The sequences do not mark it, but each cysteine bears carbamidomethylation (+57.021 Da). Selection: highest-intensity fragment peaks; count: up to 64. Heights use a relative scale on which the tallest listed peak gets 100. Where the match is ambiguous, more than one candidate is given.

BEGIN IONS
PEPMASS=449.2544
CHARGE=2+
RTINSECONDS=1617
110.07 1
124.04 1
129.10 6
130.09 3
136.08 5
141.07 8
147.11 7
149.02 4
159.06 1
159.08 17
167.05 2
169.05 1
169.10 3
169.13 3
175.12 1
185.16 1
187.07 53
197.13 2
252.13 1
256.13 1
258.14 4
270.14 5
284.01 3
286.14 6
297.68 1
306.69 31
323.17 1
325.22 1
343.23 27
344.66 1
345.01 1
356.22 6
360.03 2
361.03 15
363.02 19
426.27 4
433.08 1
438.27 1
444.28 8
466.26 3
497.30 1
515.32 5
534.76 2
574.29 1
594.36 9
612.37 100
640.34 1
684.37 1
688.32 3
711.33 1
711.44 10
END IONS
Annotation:
y1	147.11
y3	343.23
y4	444.28
y5	515.32
y6	612.37
y6++	306.69
y7	711.44
y7++	356.22
b2	187.07
b3	286.14
y1-H2O	129.10
y1-NH3	130.09
y3-H2O	325.22
y4-H2O	426.27
y5-H2O	497.30
y6-H2O	594.36
y6-H2O++	297.68
a2	159.08
a3	258.14
internal PA	169.10
internal VP-CO	169.13
internal VP	197.13
internal PAT-H2O	252.13
internal PAT	270.14
internal PATPV	466.26
Candidates:
1. GEVPATPVK [0.99]
Elemental formula: C40H68N10O13; Mass error: -2.8 ppm; Share of listed intensity explained: 79%; Source protein: RELT-like protein 1 (RELL1, Q8IUW5); Position in protein: 256-264; Measured neutral mass: 896.494 Da

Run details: Organism(s): Homo sapiens. Fragment ions were generated by HCD.